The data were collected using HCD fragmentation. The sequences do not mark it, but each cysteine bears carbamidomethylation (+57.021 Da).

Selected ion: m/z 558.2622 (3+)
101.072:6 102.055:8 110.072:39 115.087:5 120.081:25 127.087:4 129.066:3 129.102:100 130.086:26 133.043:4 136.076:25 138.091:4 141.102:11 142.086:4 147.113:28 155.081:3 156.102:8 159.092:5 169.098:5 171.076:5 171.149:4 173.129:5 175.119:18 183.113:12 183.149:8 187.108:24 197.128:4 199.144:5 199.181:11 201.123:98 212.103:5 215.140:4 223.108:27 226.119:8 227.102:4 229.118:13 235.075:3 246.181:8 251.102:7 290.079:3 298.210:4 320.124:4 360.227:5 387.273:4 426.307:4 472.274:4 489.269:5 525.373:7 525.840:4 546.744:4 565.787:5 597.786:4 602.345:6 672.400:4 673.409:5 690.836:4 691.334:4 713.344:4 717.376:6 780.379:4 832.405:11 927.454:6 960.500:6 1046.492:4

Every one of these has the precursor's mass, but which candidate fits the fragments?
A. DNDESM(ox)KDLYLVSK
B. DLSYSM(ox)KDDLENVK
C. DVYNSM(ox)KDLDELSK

Choice B, DLSYSM(ox)KDDLENVK. Count of matched b and y ions: 1 for A, 10 for B and 1 for C.

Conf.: 99%
Explained peaks:
  102.055 immonium E
  129.102 y1-H2O
  130.086 y1-NH3
  136.076 immonium Y
  147.113 y1
  201.123 a2
  229.118 b2
  246.181 y2
  360.227 y3
  489.269 y4
  565.787 y10-CH4SO++
  597.786 y10++
  602.345 y5
  717.376 y6
  832.405 y7
  960.500 y8